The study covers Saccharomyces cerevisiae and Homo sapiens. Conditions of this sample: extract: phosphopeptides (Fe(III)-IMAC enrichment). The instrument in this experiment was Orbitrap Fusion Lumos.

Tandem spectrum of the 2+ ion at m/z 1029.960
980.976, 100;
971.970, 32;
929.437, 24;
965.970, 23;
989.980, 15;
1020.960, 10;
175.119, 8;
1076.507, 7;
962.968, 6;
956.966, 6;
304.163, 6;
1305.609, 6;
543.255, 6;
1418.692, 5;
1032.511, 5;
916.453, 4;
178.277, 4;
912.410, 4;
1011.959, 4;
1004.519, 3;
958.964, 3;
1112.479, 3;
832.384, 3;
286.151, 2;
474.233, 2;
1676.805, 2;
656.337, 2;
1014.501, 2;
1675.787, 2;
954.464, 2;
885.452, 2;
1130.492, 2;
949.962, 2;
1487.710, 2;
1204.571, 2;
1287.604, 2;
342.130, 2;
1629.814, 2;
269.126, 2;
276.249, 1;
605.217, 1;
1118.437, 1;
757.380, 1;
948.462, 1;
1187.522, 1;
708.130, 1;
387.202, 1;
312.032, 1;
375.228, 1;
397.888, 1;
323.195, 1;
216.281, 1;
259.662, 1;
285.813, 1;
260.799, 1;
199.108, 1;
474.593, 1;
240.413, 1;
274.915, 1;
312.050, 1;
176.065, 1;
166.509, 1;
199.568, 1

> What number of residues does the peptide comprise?
Peptide length = 17 residues.

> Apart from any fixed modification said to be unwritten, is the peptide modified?
Yes. To report: phosphorylation on S5.

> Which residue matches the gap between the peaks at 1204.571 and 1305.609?
The observed gap, 101.038, agrees with the residue mass of threonine (T), 101.048.

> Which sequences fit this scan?
1. ERTSS[+79.9663]LTQFPPSQSEER, high, 95%

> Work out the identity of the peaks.
175.119  y1
269.126  b2-NH3
286.151  b2
304.163  y2
387.202  b3
474.233  b4
543.255  b5-H3PO4
656.337  b6-H3PO4
757.380  b7-H3PO4
832.384  y7
885.452  b8-H3PO4
912.410  y8-NH3
916.453  y16-H3PO4++
929.437  y8
980.976  p-H3PO4++
1020.960  p-H2O++
1032.511  b9-H3PO4
1076.507  y9
1112.479  b9-H2O
1130.492  b9
1204.571  y10
1287.604  y11-H2O
1305.609  y11
1418.692  y12
1487.710  y13-H3PO4
1675.787  y15-H3PO4
1676.805  y15-H3PO4 iso1